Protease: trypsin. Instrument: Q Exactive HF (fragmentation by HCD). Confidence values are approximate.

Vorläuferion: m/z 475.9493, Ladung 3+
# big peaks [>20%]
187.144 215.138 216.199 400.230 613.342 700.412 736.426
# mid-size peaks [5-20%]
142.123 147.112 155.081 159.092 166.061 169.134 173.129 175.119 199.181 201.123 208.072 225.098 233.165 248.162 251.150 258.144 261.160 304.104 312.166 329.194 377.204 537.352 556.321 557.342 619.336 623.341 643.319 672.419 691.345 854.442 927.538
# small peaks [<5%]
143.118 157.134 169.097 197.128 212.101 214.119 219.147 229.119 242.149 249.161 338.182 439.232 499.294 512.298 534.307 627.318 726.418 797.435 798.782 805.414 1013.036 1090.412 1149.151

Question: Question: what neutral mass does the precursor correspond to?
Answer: Using (m/z − 1.00728) × 3, the mass is 1424.826 Da.

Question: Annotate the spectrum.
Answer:
* 175.12 = y1 +R
* 329.19 = y3 +PG
* 400.23 = y4 +A
* 499.29 = y5 +V
* 556.32 = y6 +G
* 613.34 = y7 +G
* 726.42 = y8 +L
* 537.35 = b5
* 700.41 = b6 +Y
* 927.54 = b9 +LGG
* 312.17 = y3-NH3
* 672.42 = a6
* 214.12 = int(GGV)

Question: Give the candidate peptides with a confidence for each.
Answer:
- IRGPIYLGGVAPGR: 99%

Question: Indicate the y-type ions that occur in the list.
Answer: y1, y3, y4, y5, y6, y7 and y8.

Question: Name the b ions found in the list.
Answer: b5, b6 and b9.